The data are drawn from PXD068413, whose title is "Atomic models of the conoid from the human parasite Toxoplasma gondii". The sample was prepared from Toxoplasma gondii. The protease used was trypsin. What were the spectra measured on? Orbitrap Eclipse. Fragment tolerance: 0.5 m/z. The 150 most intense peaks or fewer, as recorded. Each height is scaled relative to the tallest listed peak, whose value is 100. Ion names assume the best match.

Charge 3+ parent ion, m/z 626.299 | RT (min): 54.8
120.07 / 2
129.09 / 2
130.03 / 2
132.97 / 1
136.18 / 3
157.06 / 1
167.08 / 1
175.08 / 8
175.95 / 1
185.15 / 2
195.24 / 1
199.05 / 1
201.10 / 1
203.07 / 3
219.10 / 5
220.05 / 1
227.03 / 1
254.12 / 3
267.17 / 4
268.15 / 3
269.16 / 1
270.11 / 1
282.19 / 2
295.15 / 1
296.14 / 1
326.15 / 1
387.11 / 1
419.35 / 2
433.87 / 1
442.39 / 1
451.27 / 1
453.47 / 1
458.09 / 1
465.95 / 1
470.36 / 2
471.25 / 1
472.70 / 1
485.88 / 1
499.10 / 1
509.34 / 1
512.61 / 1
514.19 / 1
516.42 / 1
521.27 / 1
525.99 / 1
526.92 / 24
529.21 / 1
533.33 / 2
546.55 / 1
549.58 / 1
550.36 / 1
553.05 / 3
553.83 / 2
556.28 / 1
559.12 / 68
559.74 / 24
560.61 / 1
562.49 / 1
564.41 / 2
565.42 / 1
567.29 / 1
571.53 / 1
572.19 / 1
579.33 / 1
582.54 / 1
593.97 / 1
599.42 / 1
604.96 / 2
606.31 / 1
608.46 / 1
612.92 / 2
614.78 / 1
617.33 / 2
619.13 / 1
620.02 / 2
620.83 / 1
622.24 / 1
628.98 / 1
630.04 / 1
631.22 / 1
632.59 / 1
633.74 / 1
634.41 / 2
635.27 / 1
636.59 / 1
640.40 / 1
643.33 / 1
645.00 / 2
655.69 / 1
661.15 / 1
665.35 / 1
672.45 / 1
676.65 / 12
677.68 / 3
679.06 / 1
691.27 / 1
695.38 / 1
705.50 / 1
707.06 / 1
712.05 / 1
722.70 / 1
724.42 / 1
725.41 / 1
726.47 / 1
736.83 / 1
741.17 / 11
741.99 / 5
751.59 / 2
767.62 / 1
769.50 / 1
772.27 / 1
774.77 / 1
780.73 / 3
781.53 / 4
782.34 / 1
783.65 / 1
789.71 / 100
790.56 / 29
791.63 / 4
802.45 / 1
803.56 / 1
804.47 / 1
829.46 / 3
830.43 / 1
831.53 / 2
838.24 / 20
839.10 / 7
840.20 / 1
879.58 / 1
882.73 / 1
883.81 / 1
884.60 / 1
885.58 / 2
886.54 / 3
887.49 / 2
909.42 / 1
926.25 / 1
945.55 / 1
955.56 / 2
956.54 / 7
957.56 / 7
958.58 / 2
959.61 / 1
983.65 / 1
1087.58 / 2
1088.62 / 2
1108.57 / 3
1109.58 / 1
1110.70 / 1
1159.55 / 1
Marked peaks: y4^2+ 267.17, y6 +FT 781.53, y9 +PET 1108.57, y11^2+ +SR 676.65, y12^2+ +E 741.17, y13^2+ +P 789.71, y13^3+ 526.92, y14^2+ +P 838.24, y14^3+ 559.12, b2 +DS 203.07, y6 iso1 782.34, y9 iso1 1109.58
Match: DSPPESRPETFTNPFR
Confidence: 0.99
Next best: none
Mods: none
Monoisotopic mass: 1875.8751 Da
Bond coverage: 7 of 15
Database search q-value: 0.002
Species: Toxoplasma gondii
Order not fixed by the main ion series: D1-S2, S6-R7, P8-T10, F11-T12, N13-R16